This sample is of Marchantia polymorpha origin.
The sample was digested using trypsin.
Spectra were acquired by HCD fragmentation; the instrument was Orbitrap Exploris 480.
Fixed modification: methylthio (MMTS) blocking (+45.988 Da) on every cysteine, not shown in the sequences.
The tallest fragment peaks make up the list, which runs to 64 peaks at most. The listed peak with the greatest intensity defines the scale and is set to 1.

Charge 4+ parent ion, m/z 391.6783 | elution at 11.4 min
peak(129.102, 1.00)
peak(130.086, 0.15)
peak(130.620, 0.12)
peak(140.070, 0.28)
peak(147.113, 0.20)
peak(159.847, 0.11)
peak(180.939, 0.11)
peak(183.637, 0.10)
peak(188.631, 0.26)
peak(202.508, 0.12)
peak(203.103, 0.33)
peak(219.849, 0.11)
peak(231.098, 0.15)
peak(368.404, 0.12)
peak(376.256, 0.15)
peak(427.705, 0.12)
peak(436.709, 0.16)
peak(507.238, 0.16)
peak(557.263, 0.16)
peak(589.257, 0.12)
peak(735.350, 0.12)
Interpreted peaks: 147.11 is y1 +K; 376.26 is y3 +TK; 188.63 is y3^2; 735.35 is y6 +DED; 436.71 is y7^2 +H; 589.26 is y10^2 +M(ox)GT; 231.10 is b2 +TE; 129.10 is y1-18; 130.09 is y1-17; 427.71 is y7-18^2; 557.26 is y10-64^2; 203.10 is a2
Proposed sequence: TEGVM(ox)GTHDEDTKK - 90%
Formula: C62H102N18O27S
Calculated monoisotopic mass: 1562.6883 Da
Error: -2.7 ppm
Cleavages seen: 6 of 13
Source protein: Phospholipase D (AXG93_492s1150, A0A176W3I9)
Residues whose order the peaks leave open: T1-E2, G3-V4, M5-T7, D9-D11, T12-K13